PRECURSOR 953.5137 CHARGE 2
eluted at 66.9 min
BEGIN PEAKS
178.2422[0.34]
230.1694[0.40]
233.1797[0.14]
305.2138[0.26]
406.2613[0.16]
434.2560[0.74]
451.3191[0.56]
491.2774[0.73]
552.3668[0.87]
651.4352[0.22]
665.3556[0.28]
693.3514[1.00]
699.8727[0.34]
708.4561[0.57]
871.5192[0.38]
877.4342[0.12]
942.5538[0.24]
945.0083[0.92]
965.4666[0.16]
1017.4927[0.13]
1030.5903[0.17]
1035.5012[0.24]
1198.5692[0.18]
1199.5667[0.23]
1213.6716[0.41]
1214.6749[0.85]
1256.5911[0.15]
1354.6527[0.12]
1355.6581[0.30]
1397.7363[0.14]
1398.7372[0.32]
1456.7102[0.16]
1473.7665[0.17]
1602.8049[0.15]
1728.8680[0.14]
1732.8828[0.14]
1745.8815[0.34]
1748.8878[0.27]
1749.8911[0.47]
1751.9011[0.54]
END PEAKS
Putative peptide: [+304.2071]-EGW[+15.9949]PSSAYGVTK[+304.2071]
Est. probability: 90%
Share of listed intensity explained: 54% | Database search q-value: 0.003 | Protein match: Carbonyl reductase [NADPH] 1 (CBR1, P16152) | Location: 187-198
Peak identities: tag ion 305.2138 | a1+ 406.2613 | b1+ 434.2560 | y1+ 451.3191 | b2+ 491.2774 | y2+ 552.3668 | y3+ 651.4352 | a3+ 665.3556 | b3+ 693.3514 | y4+ 708.4561 | y5+ 871.5192 | b5+ 877.4342 | y6+ 942.5538 | b7-H2O+ 1017.4927 | b7+ 1035.5012 | b8+ 1198.5692 | b8+ isotope 1199.5667 | y9+ 1213.6716 | b10+ 1354.6527 | y10-H2O+ 1397.7363

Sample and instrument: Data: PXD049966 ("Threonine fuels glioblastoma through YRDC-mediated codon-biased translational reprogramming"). Origin (species): Homo sapiens. Cleavage enzyme: trypsin. Instrument: Orbitrap Fusion Lumos (fragmentation by HCD).